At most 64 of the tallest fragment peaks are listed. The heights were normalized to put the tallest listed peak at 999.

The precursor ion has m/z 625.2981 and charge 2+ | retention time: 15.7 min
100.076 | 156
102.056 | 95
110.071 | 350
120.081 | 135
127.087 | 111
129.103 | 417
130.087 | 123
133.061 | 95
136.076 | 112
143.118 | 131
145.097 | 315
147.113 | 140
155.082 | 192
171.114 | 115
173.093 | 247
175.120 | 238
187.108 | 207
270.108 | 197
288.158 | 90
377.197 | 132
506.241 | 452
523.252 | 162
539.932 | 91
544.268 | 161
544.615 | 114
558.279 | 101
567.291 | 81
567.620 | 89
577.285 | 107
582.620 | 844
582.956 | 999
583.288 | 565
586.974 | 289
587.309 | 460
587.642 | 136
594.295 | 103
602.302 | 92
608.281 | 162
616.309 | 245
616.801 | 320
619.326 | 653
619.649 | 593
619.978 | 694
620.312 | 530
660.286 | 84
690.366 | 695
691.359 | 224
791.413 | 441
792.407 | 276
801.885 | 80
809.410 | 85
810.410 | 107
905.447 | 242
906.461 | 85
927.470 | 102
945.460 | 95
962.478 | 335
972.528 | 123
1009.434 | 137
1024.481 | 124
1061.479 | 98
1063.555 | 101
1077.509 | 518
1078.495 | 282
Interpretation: ATDGNTAIEMAR
Conf.: 0.99
Chemical formula: C49H84N16O20S; Theoretical neutral mass: 1248.5769 Da; Error: +3.8 ppm; Intensity explained: 31%; Peptide ends: one end was not made by the enzyme; Residues whose order the peaks leave open: A1-T2, M10-A11
Marked peaks: {"imm E": 102.056, "a2": 145.097, "b2-H2O": 155.082, "b2": 173.093, "y1": 175.120, "b3-H2O": 270.108, "y3": 377.197, "y4": 506.241, "y5-NH3": 602.302, "y5": 619.326, "y6": 690.366, "y7": 791.413, "y8": 905.447, "y9-NH3": 945.460, "y9": 962.478, "y10": 1077.509}

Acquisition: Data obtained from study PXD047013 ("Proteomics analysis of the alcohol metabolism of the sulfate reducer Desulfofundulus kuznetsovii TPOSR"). The sample comes from Desulfofundulus sp. TPOSR. Protein cleavage by trypsin. Instrument = Orbitrap Exploris 480; fragmentation = HCD.